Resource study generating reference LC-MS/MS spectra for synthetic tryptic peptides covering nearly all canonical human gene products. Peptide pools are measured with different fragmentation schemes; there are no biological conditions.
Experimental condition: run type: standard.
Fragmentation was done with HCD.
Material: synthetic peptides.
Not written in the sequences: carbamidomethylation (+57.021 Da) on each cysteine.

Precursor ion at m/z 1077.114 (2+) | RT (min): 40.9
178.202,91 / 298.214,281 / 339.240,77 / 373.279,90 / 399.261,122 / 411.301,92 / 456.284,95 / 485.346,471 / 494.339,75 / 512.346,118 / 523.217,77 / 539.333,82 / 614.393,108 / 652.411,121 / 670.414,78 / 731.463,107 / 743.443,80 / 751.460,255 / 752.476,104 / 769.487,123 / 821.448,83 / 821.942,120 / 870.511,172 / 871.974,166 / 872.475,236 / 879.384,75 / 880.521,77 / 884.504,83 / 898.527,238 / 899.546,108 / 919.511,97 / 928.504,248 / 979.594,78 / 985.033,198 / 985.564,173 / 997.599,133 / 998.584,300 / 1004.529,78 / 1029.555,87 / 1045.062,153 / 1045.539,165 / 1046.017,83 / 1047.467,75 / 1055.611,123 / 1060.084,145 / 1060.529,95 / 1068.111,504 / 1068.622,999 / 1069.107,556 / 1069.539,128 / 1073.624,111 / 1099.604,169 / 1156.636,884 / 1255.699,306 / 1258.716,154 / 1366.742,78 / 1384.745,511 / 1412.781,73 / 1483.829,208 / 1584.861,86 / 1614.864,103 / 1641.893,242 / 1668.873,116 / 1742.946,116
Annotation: {"485.35": "y4", "614.39": "y5 +E", "870.51": "y9", "1099.60": "y12 +TGA", "1156.64": "y13 +G", "1255.70": "y14 +V", "1384.75": "y15 +E", "1483.83": "y16 +V", "1584.86": "y17 +T", "1641.89": "y18 +G", "821.45": "y18^2+", "1742.95": "y19 +T", "871.97": "y19^2+", "928.50": "y20^2+ +L", "298.21": "b3 +LAI", "411.30": "b4 +L", "512.35": "b5 +T", "670.41": "b7 +GT", "769.49": "b8 +V", "898.53": "b9 +E", "997.60": "b10 +V", "1668.87": "b19", "1366.74": "y15-H2O", "919.51": "y20-H2O^2+", "494.34": "b5-H2O", "652.41": "b7-H2O", "751.46": "b8-H2O", "880.52": "b9-H2O", "979.59": "b10-H2O", "1068.11": "precursor-H2O^2+", "339.24": "internal-PLK", "399.26": "internal-AILT", "821.94": "y18^2+ iso1", "872.48": "y19^2+ iso1"}
Candidate sequences:
- LAILTGTVEVGTGAGAGAEPLKK (0.99)
Monoisotopic mass: 2152.2103 Da | Bond coverage: 12 of 22